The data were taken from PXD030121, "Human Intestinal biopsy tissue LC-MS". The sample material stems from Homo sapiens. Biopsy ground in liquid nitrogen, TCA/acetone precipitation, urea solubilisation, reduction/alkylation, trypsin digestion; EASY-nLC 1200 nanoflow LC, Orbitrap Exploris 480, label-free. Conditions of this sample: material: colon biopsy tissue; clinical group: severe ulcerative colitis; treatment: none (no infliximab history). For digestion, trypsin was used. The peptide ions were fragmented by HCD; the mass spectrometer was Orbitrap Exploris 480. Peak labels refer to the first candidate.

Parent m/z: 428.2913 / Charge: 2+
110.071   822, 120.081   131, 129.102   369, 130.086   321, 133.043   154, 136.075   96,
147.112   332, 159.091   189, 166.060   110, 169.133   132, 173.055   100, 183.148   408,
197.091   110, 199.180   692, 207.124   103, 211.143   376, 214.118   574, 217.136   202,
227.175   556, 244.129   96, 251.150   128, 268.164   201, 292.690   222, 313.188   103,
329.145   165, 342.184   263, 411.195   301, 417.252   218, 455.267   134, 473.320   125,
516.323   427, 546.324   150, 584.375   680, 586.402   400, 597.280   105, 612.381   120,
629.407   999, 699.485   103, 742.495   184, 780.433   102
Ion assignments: {"y3 +AK[Carbamyl]R": 417.252, "y4 +V": 516.323, "y5 +L": 629.407, "y6 +L": 742.495, "b2 +IL": 227.175, "y5-17": 612.381, "a2": 199.180}
Leading candidate: ILLVAK[Carbamyl]R - 90%
Elemental formula: C39H74N12O9; Monoisotopic mass: 854.5702 Da; Intensity explained: 29%; Organism: Homo sapiens; Neutral mass: 854.568 Da; Order not fixed by the main ion series: A5-R7